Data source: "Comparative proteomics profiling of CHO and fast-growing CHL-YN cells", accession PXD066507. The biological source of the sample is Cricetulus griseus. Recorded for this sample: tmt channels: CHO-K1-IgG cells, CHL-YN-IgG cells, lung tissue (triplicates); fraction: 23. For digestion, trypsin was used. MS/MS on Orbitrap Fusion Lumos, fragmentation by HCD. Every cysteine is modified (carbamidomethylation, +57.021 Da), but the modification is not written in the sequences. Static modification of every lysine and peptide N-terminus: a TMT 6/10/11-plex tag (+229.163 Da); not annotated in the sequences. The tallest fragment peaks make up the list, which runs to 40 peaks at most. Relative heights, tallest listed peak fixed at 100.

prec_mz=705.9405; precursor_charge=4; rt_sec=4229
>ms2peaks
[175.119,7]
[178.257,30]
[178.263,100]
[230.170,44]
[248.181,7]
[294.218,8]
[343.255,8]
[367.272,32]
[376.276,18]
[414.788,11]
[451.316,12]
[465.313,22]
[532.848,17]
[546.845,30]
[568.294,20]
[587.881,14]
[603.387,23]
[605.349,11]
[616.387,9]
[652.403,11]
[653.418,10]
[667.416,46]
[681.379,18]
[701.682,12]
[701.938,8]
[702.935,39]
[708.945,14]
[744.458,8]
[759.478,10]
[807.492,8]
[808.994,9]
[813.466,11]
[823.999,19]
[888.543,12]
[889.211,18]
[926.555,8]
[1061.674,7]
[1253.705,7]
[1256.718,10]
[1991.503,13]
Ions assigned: 230.170 (tag ion), 294.218 (b1++), 367.272 (y2++), 376.276 (y1), 414.788 (b3++), 465.313 (b4++), 546.845 (b5++), 587.881 (y6++), 603.387 (b6++), 652.403 (y7++), 667.416 (b7++), 701.682 (precursor-NH3++++), 701.938 (precursor-NH3++++ iso1), 702.935 (b8++), 708.945 (y8++), 744.458 (y9++), 759.478 (b9++), 823.999 (b10++), 1061.674 (y5)
Top hit: KLQTYLQALELNVDKK (confident, 99%)
Elemental formula: C118[13C]16H226N26[15N]4O34; Monoisotopic mass: 2819.7296 Da; Precursor mass error: +1.2 ppm; Intensity explained: 52%; Cleavages seen: 12 of 15; Measured neutral mass: 2819.733 Da; Residues the ladder does not order: L2-Q3, N12-D14